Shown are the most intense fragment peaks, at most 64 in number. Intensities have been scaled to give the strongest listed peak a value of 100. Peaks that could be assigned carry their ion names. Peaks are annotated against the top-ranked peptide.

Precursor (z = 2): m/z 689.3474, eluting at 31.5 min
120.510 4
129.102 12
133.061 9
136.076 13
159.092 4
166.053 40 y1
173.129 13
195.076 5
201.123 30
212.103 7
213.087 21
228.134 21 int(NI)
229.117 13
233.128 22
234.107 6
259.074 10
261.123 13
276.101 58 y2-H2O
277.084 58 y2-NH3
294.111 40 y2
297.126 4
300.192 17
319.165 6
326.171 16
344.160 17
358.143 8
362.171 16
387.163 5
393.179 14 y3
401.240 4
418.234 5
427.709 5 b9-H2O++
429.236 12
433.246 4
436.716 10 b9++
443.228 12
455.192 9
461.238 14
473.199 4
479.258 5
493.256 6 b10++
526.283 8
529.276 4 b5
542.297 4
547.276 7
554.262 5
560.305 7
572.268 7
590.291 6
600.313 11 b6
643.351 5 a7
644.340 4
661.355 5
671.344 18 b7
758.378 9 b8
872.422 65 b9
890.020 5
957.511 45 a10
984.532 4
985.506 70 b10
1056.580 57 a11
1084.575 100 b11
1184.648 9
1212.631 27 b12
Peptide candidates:
* ASDRVAASNIVQM(ox), good, 90%
Modified residues: oxidation on M13
Monoisotopic mass: 1376.6718 Da
Mass error: +6.1 ppm
Backbone bonds with an ion: 8 of 12
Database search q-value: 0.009
From protein: Proteasome subunit beta type-2 (PSMB2, P49721)
Location: 16-28

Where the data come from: Organisms in this study: Escherichia coli and Homo sapiens. Recorded for this sample: strain: A549; material: cells. The workflow contained no protease digestion step. Spectra from Orbitrap Exploris 480, fragmentation method HCD.